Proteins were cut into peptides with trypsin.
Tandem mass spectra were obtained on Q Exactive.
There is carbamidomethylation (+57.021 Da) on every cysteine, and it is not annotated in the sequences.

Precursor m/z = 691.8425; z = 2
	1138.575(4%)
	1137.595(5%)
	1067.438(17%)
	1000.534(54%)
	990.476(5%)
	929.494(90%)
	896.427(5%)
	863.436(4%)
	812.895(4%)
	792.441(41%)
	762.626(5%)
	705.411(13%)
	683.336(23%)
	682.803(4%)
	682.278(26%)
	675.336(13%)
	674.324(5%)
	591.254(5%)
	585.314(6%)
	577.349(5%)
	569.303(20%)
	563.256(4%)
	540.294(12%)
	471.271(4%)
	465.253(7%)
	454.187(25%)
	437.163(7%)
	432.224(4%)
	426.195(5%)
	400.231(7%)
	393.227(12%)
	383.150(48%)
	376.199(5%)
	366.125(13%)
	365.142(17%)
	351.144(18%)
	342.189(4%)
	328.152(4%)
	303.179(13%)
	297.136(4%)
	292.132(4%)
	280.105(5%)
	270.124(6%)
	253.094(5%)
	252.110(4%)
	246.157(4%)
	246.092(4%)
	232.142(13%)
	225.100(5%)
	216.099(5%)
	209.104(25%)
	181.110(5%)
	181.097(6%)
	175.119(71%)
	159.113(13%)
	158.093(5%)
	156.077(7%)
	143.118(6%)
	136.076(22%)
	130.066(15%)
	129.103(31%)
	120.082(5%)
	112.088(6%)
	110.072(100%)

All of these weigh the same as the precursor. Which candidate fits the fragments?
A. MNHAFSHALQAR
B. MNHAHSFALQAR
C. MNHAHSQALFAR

Chosen: C (MNHAHSQALFAR). Count of matched b and y ions: 10 for A, 13 for B and 16 for C.

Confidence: confident
Annotated peaks: imm(H) at 110.072, imm(R-NH3) at 112.088, imm(F) at 120.082, y1-NH3 at 158.093, y1 at 175.119, internal HA-CO at 181.110, internal HA at 209.104, internal SQ at 216.099, internal HS at 225.100, b2 at 246.092, y2 at 246.157, internal NH at 252.110, b3-H2O at 365.142, b3-NH3 at 366.125, y3-NH3 at 376.199, b3 at 383.150, y3 at 393.227, a4 at 426.195, b4-NH3 at 437.163, b4 at 454.187, y8²⁺ at 465.253, a5 at 563.256, y10²⁺ at 569.303, y5 at 577.349, b5 at 591.254, p-NH3²⁺ at 683.336, y6 at 705.411, y7 at 792.441, y8 at 929.494, b9 at 990.476, y9 at 1000.534, y10 at 1137.595